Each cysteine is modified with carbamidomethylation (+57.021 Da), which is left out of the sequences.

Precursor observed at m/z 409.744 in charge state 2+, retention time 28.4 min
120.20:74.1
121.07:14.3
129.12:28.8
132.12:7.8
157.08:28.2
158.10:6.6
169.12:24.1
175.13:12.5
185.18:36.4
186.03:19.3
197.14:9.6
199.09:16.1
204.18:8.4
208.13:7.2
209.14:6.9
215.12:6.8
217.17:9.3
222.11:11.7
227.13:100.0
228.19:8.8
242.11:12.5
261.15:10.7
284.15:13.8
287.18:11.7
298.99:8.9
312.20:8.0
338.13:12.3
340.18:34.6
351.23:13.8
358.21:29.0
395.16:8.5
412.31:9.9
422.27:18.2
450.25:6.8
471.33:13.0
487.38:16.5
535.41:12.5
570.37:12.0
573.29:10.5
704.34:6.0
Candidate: LAVIAM[Oxidation]GK (90%)
Mods: oxidation on M6; Calculated monoisotopic mass: 817.4732 Da; Intensity explained: 20%; Cleavages seen: 5 of 7; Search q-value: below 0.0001; Protein match: Bifunctional glutamine synthetase adenylyltransferase/adenylyl-removing enzyme (glnE, A0R082); Location: 210-217; Species: Mycolicibacterium smegmatis
Assigned peaks: [(129.12, "y1-H2O"), (185.18, "b2"), (204.18, "y2"), (284.15, "b3"), (351.23, "y3"), (422.27, "y4"), (450.25, "b5-H2O"), (535.41, "y5")]

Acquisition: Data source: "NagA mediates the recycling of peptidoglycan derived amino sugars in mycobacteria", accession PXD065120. The sample material stems from Mycolicibacterium smegmatis. Sample conditions: material: whole cells; medium: Middlebrook 7H9; time: mid-exponential phase (OD600 0.8); genotype: nagA deletion mutant. The peptides come from proteins digested with trypsin. Mass spectrometer: Orbitrap Fusion. Fragment m/z values are accurate only to about 0.5.